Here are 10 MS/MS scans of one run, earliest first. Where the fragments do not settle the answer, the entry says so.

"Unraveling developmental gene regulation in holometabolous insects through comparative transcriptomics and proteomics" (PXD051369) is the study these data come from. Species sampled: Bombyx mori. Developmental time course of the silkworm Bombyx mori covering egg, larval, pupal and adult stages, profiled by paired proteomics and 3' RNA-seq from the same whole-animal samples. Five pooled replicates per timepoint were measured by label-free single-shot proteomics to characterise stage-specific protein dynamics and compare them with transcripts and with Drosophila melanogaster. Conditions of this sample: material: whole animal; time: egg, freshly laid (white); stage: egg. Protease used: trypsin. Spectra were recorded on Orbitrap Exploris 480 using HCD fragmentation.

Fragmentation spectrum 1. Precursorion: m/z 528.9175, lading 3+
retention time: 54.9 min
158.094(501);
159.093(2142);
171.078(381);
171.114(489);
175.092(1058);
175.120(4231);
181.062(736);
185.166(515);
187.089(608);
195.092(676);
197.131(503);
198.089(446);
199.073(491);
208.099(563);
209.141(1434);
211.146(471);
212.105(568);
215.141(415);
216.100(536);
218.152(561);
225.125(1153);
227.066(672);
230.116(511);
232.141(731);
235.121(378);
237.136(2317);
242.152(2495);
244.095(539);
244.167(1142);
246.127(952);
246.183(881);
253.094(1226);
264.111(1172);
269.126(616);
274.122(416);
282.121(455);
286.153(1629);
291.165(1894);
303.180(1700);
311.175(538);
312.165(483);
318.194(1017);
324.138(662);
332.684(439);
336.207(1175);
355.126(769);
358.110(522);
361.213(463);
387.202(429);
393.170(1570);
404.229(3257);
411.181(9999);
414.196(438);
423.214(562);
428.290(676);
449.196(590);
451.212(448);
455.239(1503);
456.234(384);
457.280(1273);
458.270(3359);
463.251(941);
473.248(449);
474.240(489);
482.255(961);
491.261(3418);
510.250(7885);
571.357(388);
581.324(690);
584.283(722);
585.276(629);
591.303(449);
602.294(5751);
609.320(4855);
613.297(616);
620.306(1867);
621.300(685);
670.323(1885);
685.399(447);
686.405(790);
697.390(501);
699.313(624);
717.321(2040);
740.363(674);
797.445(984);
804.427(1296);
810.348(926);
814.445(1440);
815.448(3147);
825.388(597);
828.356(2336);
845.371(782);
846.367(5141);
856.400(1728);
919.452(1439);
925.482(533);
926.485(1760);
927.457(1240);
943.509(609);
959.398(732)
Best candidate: SWHVVMQDE(-18.01)STQR
Probability: 0.50
Runners-up: SWHVVMQD(-18.01)ESTQR - 0.30; SWHVVMQDES(-18.01)TQR - 0.10
Fragment annotation for the leading candidate: 175.120 = y1, 303.180 = y2, 404.229 = y3, 491.261 = y4, 602.294 = y5, 717.321 = y6, 274.122 = b2, 411.181 = b3, 510.250 = b4, 609.320 = b5, 740.363 = b6, 158.094 = y1-NH3, 286.153 = y2-NH3, 387.202 = y3-NH3, 473.248 = y4-H2O, 584.283 = y5-H2O, 699.313 = y6-H2O, 828.356 = y7-NH3, 959.398 = y8-NH3, 393.170 = b3-H2O, 591.303 = b5-H2O, 246.127 = a2, 482.255 = a4, 581.324 = a5, 171.078 = internal-E(-18.01)S-CO, 181.062 = internal-E(-18.01)S-H2O, 199.073 = internal-E(-18.01)S, 209.141 = internal-HV-CO, 212.105 = internal-TQ-H2O, 216.100 = internal-QD-CO, 227.066 = internal-DE(-18.01), 230.116 = internal-TQ, 237.136 = internal-HV, 244.095 = internal-QD, 336.207 = internal-HVV, 355.126 = internal-QDE(-18.01), 423.214 = internal-WHV, 159.093 = imm W

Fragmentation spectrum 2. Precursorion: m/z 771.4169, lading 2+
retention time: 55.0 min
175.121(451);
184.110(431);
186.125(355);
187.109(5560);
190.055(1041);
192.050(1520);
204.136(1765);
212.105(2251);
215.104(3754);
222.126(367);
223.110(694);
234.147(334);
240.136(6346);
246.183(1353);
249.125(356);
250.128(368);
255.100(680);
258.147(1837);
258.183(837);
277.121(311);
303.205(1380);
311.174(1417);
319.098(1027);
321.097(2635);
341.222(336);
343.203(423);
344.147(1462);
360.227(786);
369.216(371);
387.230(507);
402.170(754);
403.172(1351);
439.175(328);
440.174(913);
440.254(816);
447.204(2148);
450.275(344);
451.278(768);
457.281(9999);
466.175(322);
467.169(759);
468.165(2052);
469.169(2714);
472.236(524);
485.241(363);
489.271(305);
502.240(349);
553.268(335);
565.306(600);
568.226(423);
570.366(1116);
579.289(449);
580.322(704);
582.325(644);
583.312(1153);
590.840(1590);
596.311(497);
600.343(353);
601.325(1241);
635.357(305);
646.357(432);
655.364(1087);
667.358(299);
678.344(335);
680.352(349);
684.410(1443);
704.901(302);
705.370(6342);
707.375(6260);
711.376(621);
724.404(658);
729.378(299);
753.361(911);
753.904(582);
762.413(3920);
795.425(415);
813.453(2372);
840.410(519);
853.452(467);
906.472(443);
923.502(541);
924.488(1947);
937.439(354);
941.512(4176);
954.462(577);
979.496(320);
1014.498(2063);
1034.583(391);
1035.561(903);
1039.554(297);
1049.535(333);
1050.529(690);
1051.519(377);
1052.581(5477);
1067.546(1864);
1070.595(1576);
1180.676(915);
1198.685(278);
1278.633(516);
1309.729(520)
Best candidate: no reliable match

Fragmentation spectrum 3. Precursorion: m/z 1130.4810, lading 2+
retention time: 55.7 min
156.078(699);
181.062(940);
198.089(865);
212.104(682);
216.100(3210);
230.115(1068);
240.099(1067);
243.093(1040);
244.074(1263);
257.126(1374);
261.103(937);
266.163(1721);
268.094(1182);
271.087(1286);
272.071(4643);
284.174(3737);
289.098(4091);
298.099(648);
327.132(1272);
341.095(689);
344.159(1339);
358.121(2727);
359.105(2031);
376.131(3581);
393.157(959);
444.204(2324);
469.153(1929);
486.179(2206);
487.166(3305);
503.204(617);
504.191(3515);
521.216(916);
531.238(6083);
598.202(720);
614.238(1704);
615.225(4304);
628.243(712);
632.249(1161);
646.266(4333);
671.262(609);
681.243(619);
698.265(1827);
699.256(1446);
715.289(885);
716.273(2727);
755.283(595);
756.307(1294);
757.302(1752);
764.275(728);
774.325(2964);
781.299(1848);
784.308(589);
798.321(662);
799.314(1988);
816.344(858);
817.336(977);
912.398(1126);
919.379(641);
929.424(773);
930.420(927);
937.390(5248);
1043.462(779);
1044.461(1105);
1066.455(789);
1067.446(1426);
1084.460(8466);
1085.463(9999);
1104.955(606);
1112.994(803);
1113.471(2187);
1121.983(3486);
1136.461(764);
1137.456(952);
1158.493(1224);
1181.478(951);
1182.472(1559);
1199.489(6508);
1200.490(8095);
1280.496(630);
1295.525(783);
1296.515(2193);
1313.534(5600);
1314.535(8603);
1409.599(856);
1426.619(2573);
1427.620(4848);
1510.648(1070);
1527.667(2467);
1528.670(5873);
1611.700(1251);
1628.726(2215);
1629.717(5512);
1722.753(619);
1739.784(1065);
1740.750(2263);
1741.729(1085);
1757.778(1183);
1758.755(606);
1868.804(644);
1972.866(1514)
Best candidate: QC(+57.02)SQQTTLNN(+0.98)FYQDSC(+57.02)HK
Probability: 0.99
Intensity explained: 69%
Fragment annotation: 284.174 = y2, 444.204 = y3, 531.238 = y4, 646.266 = y5, 774.325 = y6, 937.390 = y7, 1084.460 = y8, 1199.489 = y9, 1313.534 = y10, 1426.619 = y11, 1527.667 = y12, 1628.726 = y13, 1066.455 = y17^2+, 289.098 = b2, 376.131 = b3, 504.191 = b4, 632.249 = b5, 266.163 = y2-H2O, 757.302 = y6-NH3, 919.379 = y7-H2O, 1181.478 = y9-H2O, 1182.472 = y9-NH3, 1295.525 = y10-H2O, 1296.515 = y10-NH3, 1409.599 = y11-NH3, 1510.648 = y12-NH3, 1611.700 = y13-NH3, 271.087 = b2-H2O, 272.071 = b2-NH3, 358.121 = b3-H2O, 359.105 = b3-NH3, 486.179 = b4-H2O, 487.166 = b4-NH3, 614.238 = b5-H2O, 615.225 = b5-NH3, 715.289 = b6-H2O, 716.273 = b6-NH3, 816.344 = b7-H2O, 929.424 = b8-H2O, 1043.462 = b9-H2O, 1158.493 = b10-H2O, 261.103 = a2, 198.089 = internal-SQ-H2O, 212.104 = internal-QT-H2O, 216.100 = internal-SQ, 230.115 = internal-QT, 257.126 = internal-QQ, 298.099 = internal-C(+57.02)H, 344.159 = internal-SQQ, 1085.463 = y8 13C, 1200.490 = y9 13C, 1314.535 = y10 13C

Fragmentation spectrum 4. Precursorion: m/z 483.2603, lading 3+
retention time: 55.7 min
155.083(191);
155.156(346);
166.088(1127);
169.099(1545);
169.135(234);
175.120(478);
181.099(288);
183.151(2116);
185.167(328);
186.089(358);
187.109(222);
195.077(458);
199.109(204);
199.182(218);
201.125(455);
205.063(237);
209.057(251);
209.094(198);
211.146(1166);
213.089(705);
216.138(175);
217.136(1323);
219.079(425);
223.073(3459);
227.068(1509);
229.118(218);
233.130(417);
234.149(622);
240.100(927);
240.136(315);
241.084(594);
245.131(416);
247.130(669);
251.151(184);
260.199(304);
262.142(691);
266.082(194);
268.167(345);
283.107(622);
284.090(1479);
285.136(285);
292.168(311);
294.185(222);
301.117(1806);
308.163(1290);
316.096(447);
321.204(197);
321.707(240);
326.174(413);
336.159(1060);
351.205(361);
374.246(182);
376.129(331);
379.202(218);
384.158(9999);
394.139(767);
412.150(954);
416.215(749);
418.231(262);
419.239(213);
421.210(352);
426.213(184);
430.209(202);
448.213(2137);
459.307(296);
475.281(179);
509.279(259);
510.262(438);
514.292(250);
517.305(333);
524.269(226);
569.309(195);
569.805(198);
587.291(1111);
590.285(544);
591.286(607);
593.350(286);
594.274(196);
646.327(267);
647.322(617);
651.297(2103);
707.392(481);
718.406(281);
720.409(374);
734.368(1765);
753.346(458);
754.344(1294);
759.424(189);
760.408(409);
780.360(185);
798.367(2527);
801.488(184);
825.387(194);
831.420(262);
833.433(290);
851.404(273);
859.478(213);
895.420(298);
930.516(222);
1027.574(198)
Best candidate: YKEPAVIHFQ(+0.98)SK
Probability: 0.90
Intensity explained: 6%
Fragment annotation: 234.149 = y2, 510.262 = y4, 647.322 = y5, 760.408 = y6, 859.478 = y7, 930.516 = y8, 1027.574 = y9, 514.292 = y9^2+, 292.168 = b2, 421.210 = b3, 216.138 = y2-H2O, 569.805 = y10-H2O^2+

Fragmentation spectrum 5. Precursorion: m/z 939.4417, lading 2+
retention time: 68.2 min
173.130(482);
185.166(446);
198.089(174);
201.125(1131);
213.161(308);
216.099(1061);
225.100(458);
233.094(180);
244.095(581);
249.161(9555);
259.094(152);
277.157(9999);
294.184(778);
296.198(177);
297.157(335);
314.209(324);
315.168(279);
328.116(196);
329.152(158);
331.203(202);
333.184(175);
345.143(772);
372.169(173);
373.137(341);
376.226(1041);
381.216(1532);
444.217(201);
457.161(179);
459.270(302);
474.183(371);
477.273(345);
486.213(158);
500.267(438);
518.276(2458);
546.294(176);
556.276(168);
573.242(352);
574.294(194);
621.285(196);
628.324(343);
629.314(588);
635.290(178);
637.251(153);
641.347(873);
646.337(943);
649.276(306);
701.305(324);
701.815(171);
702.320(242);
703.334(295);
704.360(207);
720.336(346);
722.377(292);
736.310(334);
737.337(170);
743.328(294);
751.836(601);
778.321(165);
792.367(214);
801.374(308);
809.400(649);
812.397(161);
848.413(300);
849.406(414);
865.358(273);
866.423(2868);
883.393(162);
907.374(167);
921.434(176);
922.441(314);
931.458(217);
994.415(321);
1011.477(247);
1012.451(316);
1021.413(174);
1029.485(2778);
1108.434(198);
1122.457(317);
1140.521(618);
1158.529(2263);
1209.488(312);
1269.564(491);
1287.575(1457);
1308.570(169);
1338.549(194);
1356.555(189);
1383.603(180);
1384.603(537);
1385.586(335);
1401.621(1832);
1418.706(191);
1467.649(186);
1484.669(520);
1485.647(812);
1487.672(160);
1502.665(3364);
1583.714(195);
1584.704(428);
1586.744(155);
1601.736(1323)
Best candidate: no confident match

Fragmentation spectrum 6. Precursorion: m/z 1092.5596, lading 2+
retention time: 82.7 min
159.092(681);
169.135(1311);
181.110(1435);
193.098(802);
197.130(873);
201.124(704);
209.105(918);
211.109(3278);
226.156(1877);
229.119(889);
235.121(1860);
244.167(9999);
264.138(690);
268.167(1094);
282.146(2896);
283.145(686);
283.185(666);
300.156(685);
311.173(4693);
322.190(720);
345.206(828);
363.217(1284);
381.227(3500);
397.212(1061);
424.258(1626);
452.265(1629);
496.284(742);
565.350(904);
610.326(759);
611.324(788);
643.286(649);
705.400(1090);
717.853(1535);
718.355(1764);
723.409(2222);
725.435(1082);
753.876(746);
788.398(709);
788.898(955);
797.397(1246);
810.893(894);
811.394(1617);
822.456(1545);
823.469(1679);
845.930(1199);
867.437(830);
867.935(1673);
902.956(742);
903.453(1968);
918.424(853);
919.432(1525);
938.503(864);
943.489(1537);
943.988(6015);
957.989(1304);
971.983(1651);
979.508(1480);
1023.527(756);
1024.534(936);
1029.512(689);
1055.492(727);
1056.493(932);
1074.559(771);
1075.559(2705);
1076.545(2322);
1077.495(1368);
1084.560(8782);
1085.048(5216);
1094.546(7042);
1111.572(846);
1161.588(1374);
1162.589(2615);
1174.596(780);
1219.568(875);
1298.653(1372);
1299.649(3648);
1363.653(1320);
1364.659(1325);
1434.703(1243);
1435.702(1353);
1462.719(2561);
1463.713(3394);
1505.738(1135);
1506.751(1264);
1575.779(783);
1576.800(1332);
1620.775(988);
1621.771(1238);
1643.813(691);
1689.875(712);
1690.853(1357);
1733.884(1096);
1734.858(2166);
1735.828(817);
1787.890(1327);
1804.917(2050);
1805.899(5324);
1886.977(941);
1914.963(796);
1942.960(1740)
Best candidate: (+42.01)-VSAPVNLYHSHDAWLAHPK
Probability: 0.85
Intensity explained: 30%
Fragment annotation: 244.167 = y2, 381.227 = y3, 452.265 = y4, 565.350 = y5, 822.456 = y7, 1074.559 = y9, 1161.588 = y10, 1298.653 = y11, 1787.890 = y15, 229.119 = b2, 300.156 = b3, 397.212 = b4, 496.284 = b5, 610.326 = b6, 723.409 = b7, 1023.527 = b9, 226.156 = y2-H2O, 363.217 = y3-H2O, 211.109 = b2-H2O, 282.146 = b3-H2O, 705.400 = b7-H2O, 201.124 = a2, 268.167 = internal-APV, 311.173 = internal-PVN, 322.190 = internal-LAH, 424.258 = internal-PVNL, 159.092 = imm W, 1024.534 = b9 13C

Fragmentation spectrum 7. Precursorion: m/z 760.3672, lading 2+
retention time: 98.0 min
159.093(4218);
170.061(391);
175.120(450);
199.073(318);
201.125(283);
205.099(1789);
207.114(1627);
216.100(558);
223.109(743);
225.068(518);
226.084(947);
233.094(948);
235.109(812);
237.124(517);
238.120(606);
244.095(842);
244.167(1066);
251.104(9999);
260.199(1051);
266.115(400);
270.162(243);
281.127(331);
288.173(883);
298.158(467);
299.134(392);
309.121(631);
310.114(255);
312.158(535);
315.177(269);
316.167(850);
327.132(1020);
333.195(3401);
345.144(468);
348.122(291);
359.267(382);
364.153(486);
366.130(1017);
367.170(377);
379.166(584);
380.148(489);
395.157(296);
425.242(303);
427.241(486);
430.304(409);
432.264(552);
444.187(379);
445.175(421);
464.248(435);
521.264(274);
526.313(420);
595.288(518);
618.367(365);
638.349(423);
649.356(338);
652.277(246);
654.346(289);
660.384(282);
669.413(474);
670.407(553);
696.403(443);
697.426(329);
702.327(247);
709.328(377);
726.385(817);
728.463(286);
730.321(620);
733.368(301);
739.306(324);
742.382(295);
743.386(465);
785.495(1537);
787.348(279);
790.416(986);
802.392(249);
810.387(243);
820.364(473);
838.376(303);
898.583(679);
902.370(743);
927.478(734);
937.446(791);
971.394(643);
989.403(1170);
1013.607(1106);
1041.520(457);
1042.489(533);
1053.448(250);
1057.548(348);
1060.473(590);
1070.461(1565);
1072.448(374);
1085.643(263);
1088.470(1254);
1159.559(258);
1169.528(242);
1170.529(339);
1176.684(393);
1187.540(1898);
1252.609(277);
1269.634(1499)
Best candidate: EVDINHGDSVVWK with a sodium ion in place of a proton (+21.982 Da) (unlocalised)
Probability: 0.90
Fragment annotation: 333.195 = y2, 432.264 = y3, 618.367 = y5, 790.416 = y7, 927.478 = y8, 1041.520 = y9, 521.264 = y9^2+, 1269.634 = y11, 251.104 = b2, 366.130 = b3, 730.321 = b6, 787.348 = b7, 902.370 = b8, 989.403 = b9, 1088.470 = b10, 1187.540 = b11, 316.167 = y2-NH3, 1252.609 = y11-NH3, 233.094 = b2-H2O, 348.122 = b3-H2O, 971.394 = b9-H2O, 1070.461 = b10-H2O, 1169.528 = b11-H2O, 223.109 = a2, 702.327 = a6, 1060.473 = a10, 159.093 = imm W, 1170.529 = b11-H2O 13C

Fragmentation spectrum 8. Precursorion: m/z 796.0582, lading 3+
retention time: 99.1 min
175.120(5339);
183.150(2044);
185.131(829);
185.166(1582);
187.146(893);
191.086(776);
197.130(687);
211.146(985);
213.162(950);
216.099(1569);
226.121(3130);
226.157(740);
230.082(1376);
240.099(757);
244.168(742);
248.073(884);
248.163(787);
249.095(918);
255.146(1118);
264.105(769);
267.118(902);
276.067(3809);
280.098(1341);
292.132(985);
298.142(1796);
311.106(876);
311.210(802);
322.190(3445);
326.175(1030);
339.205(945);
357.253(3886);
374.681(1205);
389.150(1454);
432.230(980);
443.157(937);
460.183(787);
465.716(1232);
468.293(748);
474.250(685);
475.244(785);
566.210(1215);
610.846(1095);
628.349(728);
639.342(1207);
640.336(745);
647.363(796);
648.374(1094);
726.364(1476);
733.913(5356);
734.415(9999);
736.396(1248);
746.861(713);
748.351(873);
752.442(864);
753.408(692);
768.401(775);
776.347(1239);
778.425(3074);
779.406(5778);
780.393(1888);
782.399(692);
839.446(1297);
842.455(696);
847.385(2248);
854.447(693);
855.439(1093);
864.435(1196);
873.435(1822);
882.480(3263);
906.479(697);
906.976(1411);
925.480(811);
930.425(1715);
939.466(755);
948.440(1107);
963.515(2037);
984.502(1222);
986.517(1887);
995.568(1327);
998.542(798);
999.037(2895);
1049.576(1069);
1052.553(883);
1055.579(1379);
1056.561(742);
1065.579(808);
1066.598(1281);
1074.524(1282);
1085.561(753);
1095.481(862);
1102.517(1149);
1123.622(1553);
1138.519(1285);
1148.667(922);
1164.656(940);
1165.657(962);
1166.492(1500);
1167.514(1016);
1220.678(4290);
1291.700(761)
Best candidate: MRDM(+31.99)PIATM(+15.99)APGALSFYQPLK
Probability: 0.65
Runners-up: M(+31.99)RDMPIATM(+15.99)APGALSFYQPLK - 0.20
Fragment annotation for the leading candidate: 357.253 = y3, 648.374 = y5, 882.480 = y7, 995.568 = y8, 1066.598 = y9, 1123.622 = y10, 1220.678 = y11, 610.846 = y11^2+, 1291.700 = y12, 566.210 = b4, 776.347 = b6, 847.385 = b7, 948.440 = b8, 1095.481 = b9, 1166.492 = b10, 468.293 = y4-NH3, 778.425 = y6-NH3, 1049.576 = y9-NH3, 930.425 = b8-H2O, 465.716 = b8-H2O^2+, 1102.517 = b10-CH4SO, 748.351 = a6, 1138.519 = a10, 226.121 = internal-APG, 339.205 = internal-QPL

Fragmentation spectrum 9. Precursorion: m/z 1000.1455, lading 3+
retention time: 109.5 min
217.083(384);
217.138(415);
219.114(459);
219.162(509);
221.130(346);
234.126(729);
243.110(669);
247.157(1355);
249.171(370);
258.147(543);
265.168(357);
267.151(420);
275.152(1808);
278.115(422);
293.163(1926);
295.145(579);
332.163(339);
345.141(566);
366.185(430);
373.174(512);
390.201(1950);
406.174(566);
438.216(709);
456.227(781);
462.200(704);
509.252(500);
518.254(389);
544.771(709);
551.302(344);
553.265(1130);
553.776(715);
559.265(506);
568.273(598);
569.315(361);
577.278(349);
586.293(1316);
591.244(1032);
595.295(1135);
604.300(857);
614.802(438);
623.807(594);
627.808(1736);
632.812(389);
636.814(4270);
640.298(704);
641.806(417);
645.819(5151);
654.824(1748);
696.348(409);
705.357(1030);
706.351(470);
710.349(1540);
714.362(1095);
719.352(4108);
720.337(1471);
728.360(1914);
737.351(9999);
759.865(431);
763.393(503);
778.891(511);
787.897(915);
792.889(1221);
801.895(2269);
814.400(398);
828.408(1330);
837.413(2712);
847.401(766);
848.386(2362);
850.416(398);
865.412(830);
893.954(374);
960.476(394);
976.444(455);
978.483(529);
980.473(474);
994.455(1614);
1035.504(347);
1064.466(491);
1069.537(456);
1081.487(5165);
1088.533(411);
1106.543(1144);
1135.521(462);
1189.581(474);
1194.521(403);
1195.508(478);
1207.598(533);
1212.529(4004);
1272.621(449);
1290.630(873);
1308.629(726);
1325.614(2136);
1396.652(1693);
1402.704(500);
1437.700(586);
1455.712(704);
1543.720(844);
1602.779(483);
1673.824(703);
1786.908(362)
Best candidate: (+42.01)-LHYIGHSQGATTFFALMSEQPSYNEK
Probability: 0.85
Intensity explained: 74%
Fragment annotation: 390.201 = y3, 553.265 = y4, 640.298 = y5, 737.351 = y6, 865.412 = y7, 994.455 = y8, 1081.487 = y9, 1212.529 = y10, 1325.614 = y11, 1396.652 = y12, 1543.720 = y13, 293.163 = b2, 456.227 = b3, 569.315 = b4, 763.393 = b6, 978.483 = b8, 1035.504 = b9, 518.254 = b9^2+, 1106.543 = b10, 553.776 = b10^2+, 1207.598 = b11, 604.300 = b11^2+, 654.824 = b12^2+, 1455.712 = b13, 728.360 = b13^2+, 1602.779 = b14, 801.895 = b14^2+, 1673.824 = b15, 837.413 = b15^2+, 1786.908 = b16, 893.954 = b16^2+, 258.147 = y2-H2O, 373.174 = y3-NH3, 847.401 = y7-H2O, 848.386 = y7-NH3, 976.444 = y8-H2O, 1064.466 = y9-NH3, 1194.521 = y10-H2O, 1195.508 = y10-NH3, 275.152 = b2-H2O, 438.216 = b3-H2O, 551.302 = b4-H2O, 960.476 = b8-H2O, 509.252 = b9-H2O^2+, 1088.533 = b10-H2O, 544.771 = b10-H2O^2+, 1189.581 = b11-H2O, 595.295 = b11-H2O^2+, 1290.630 = b12-H2O, 645.819 = b12-H2O^2+, 1437.700 = b13-H2O, 719.352 = b13-H2O^2+, 792.889 = b14-H2O^2+, 828.408 = b15-H2O^2+, 265.168 = a2, 217.083 = internal-SE, 219.114 = internal-FA, 267.151 = internal-FF-CO, 278.115 = internal-YN, 295.145 = internal-FF, 345.141 = internal-SEQ, 366.185 = internal-FFA, 462.200 = internal-PSYN, 591.244 = internal-PSYNE

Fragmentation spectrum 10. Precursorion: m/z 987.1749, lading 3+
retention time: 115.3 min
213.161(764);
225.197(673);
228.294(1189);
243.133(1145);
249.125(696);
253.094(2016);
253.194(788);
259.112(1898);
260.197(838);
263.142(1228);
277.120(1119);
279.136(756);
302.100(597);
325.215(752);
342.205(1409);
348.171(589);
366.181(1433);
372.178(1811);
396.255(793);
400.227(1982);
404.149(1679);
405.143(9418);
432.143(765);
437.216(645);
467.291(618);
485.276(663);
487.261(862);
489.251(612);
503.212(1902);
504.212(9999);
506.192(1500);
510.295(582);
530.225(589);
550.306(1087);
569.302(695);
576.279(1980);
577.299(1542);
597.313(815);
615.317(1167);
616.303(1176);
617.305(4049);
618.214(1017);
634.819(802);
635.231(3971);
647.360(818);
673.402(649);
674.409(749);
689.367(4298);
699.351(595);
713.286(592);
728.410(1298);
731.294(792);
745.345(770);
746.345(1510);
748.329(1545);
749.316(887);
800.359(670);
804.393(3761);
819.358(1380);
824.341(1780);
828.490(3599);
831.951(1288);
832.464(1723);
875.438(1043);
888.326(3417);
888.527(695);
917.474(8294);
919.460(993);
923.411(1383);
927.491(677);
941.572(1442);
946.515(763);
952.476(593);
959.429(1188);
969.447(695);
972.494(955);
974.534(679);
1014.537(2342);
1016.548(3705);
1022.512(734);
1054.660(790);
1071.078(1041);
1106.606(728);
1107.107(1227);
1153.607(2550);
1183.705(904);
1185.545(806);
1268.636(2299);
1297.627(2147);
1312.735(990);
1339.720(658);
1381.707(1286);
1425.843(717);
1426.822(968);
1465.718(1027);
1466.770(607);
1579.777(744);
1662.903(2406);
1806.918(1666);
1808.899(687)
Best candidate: (+42.01)-FSNDEIALHDLPAIIDHVLDISGQER
Probability: 0.80
Fragment annotation: 489.251 = y4, 576.279 = y5, 689.367 = y6, 804.393 = y7, 917.474 = y8, 1016.548 = y9, 1153.607 = y10, 577.299 = y10^2+, 1268.636 = y11, 634.819 = y11^2+, 1381.707 = y12, 1662.903 = y15, 831.951 = y15^2+, 1014.537 = y18^2+, 1071.078 = y19^2+, 1106.606 = y20^2+, 277.120 = b2, 506.192 = b4, 635.231 = b5, 748.329 = b6, 819.358 = b7, 1297.627 = b11, 1465.718 = b13, 1806.918 = b16, 972.494 = b17^2+, 259.112 = b2-H2O, 618.214 = b5-NH3, 731.294 = b6-NH3, 249.125 = a2, 342.205 = internal-IID, 366.181 = internal-LHD, 437.216 = internal-ALHD, 510.295 = internal-PAIID, 647.360 = internal-PAIIDH, 1107.107 = y20^2+ 13C